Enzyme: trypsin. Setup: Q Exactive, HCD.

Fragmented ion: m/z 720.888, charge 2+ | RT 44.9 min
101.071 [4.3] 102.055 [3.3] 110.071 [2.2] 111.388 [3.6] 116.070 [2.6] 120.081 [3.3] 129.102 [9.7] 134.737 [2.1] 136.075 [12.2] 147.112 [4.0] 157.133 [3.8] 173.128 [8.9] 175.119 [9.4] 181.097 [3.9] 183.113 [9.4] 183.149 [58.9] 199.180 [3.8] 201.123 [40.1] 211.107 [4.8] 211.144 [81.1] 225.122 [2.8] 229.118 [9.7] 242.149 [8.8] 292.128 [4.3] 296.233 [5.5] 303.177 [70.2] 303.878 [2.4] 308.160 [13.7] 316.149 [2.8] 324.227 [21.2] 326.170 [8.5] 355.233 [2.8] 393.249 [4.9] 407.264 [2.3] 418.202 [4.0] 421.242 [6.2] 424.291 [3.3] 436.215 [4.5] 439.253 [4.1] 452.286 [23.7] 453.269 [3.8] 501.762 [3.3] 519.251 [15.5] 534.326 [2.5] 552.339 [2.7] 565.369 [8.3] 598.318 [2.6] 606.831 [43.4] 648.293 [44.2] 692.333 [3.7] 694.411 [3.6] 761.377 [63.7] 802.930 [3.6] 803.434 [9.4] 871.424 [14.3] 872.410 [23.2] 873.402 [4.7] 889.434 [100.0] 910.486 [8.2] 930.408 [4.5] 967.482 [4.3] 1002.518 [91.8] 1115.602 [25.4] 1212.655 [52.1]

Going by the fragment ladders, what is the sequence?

The 2+ precursor ion, m/z 720.888, has neutral mass 1439.761 Da.

y ladder from the C-terminus, baseline water + proton = 19.018:
y1 175.119: +156.101 = R
y2 303.177: +128.058 = Q
y3 418.202: +115.025 = D
y4 519.251: +101.049 = T
y5 648.293: +129.042 = E
y6 761.377: +113.084 = L/I
y7 889.434: +128.057 = Q
y8 1002.518: +113.084 = L/I
y9 1115.602: +113.084 = L/I
y10 1212.655: +97.053 = P
The last y ion falls 228.11 short of MH+, which corresponds to maybe D + L/I, or E + V; order not shown

The b series goes from the N-terminus, and its starting value is a proton (1.007):
b2 229.118: +228.111 = maybe D + L/I, or E + V, or M + P; order not shown
b3 326.170: +97.052 = P
b4 439.253: +113.083 = L/I
b5 552.339: +113.086 = L/I

So far the sequence reads {228.111}PLLQLETDQR, with masses in place of the unread parts. Any L could be I.

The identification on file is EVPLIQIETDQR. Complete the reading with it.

The gap of 228.111 is EV, calculated 228.111.
Peptide mass: 1439.762 Da (calculated).

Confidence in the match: 99%
Peak identities:
101.071: imm Q
102.055: a1
175.119: y1
183.149: int PL-CO
201.123: a2
211.107: b2-H2O
211.144: int PL
229.118: b2
242.149: int IQ
303.177: y2
308.160: b3-H2O
324.227: int PLI
326.170: b3
355.233: int LIQ
418.202: y3
421.242: b4-H2O
436.215: y7-H2O 2+
439.253: b4
452.286: int PLIQ
501.762: y8 2+
519.251: y4
534.326: b5-H2O
552.339: b5
565.369: int PLIQI
598.318: y10-NH3 2+
606.831: y10 2+
648.293: y5
694.411: int PLIQIE
761.377: y6
871.424: y7-H2O
872.410: y7-NH3
889.434: y7
1002.518: y8
1115.602: y9
1212.655: y10